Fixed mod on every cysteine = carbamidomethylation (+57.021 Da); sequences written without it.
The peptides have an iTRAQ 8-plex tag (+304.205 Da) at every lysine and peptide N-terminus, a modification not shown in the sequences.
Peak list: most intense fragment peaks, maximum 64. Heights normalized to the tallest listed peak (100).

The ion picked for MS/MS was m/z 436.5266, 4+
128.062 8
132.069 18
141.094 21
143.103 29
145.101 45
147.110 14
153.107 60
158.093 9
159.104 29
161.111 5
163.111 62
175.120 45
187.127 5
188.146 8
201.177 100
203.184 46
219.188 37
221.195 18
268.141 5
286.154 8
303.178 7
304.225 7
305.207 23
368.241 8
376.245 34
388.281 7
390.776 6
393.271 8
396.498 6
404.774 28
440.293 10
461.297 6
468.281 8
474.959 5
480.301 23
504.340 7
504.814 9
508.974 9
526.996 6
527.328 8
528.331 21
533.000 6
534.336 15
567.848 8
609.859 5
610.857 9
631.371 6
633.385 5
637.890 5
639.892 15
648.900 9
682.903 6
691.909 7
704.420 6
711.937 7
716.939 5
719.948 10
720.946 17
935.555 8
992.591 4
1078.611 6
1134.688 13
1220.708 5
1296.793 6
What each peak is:
y1	175.120
y2	303.178
y3 2+	368.241
y5	935.555
y5 2+	468.281
b1	376.245
b2 2+	404.774
b3 2+	440.293
b4 2+	504.814
y1-NH3	158.093
y2-NH3	286.154
Proposed peptide: AKAEKQR
How sure: 0.99
Modifications: only the fixed ones | Formula: C55[13C]21H135N22[15N]3O20 | Neutral mass: 1742.077 Da

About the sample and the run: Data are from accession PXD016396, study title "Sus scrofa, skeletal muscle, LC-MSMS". Sample organism: Sus scrofa domesticus. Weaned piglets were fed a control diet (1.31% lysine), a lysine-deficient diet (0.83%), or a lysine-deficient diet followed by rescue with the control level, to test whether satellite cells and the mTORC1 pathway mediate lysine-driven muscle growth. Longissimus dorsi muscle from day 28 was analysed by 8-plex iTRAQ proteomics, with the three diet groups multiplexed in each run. Recorded for this sample: run type: fraction series; strain: Duroc x Landrace x Large White crossbred; material: longissimus dorsi skeletal muscle; multiplexed diets: control (1.31% lysine), lysine deficiency (0.83% lysine), lysine rescue, pooled reference; fraction: 12. Digested with trypsin. Instrument: Orbitrap Fusion, HCD.